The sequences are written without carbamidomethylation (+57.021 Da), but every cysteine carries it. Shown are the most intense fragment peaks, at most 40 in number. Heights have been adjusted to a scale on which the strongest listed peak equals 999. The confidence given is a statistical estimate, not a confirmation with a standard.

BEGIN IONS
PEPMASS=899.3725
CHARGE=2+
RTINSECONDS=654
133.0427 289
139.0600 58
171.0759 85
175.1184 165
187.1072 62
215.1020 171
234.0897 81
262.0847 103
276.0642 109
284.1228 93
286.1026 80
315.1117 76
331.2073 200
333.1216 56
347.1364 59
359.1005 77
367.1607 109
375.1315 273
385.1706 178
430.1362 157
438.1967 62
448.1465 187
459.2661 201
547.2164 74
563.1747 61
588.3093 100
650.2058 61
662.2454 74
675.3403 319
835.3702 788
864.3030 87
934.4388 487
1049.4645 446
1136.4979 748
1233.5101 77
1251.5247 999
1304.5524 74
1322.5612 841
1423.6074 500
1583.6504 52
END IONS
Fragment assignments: [(175.1184, "y1"), (331.2073, "y3"), (459.2661, "y4"), (588.3093, "y5"), (675.3403, "y6"), (835.3702, "y7"), (934.4388, "y8"), (1049.4645, "y9"), (1136.4979, "y10"), (1251.5247, "y11"), (1322.5612, "y12"), (1423.6074, "y13"), (1583.6504, "y14"), (215.1020, "b2"), (375.1315, "b3"), (547.2164, "b5"), (662.2454, "b6"), (864.3030, "b8"), (1233.5101, "y11-H2O"), (1304.5524, "y12-H2O"), (187.1072, "a2"), (347.1364, "a3"), (234.0897, "int CT-CO"), (262.0847, "int CT"), (276.0642, "int DC"), (315.1117, "int CTA-H2O"), (333.1216, "int CTA"), (448.1465, "int DCTA"), (133.0427, "immonium C(cam)")]
Putative IDs:
  VDCTADSDVCSEQGVR, 99%
Formula: C68H112N22O31S2
Matched intensity: 88%
Bond coverage: 13 of 15

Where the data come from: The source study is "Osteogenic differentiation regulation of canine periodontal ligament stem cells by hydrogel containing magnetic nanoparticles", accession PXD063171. This one is from Canis lupus lupus. The proteins underwent trypsin digestion. Spectrometer: Q Exactive.